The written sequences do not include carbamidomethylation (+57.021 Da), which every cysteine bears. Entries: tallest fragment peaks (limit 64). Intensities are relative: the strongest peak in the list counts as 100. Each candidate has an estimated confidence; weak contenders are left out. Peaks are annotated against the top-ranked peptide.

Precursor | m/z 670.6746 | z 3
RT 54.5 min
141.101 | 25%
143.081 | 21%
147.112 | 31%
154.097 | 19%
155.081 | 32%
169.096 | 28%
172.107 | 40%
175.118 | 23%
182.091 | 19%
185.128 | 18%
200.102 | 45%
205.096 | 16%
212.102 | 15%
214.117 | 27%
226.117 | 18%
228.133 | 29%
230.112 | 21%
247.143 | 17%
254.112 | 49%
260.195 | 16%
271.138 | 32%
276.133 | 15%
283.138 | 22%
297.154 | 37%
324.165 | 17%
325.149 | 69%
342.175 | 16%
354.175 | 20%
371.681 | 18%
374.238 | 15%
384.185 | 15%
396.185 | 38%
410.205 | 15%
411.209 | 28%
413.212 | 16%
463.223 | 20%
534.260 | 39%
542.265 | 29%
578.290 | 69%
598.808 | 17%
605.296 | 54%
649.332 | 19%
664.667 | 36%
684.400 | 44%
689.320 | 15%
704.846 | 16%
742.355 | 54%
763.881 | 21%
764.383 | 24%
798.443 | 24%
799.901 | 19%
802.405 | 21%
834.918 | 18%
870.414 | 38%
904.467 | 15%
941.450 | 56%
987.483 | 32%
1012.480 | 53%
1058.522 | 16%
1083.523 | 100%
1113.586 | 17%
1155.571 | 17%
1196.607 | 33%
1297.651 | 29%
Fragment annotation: 175.118 -> y(1) +R | 463.223 -> y(4) +SSN | 534.260 -> y(5) +A | 605.296 -> y(6) +A | 742.355 -> y(7) +H | 371.681 -> y(7)^2+ | 870.414 -> y(8) +Q | 941.450 -> y(9) +A | 1012.480 -> y(10) +A | 1083.523 -> y(11) +A | 542.265 -> y(11)^2+ | 1196.607 -> y(12) +I | 598.808 -> y(12)^2+ | 1297.651 -> y(13) +T | 649.332 -> y(13)^2+ | 763.881 -> y(15)^2+ +TQ | 834.918 -> y(17)^2+ +AA | 200.102 -> b(2) +QA | 271.138 -> b(3) +A | 342.175 -> b(4) +A | 413.212 -> b(5) +A | 704.846 -> y(14)-NH3^2+ | 182.091 -> b(2)-H2O | 254.112 -> b(3)-NH3 | 324.165 -> b(4)-H2O | 325.149 -> b(4)-NH3 | 396.185 -> b(5)-NH3 | 172.107 -> a(2) | 664.667 -> parent-H2O^3+ | 143.081 -> internal AA | 185.128 -> internal IA | 212.102 -> internal TQ-H2O | 214.117 -> internal AAA | 230.112 -> internal TQ | 764.383 -> y(15)^2+ isotope
Assignment: QAAAAATQTIAAAQHAASSNR
Est. probability: 99%
Other candidates: none in contention
Precursor error: -0.9 ppm; Explained intensity: 62%; Bond coverage: 16 of 20; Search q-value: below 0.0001; From protein: Talin 1 (TLN1, A0A671YKR0); Observed mass: 2009.002 Da; Order not shown by the fragments: Q1-A2, T7-Q8, S18-N20

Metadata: Taxon: Sparus aurata. Sample details: material: skin mucus; treatment: hypoxia. Protein digestion was performed with trypsin. The spectra were recorded on Q Exactive.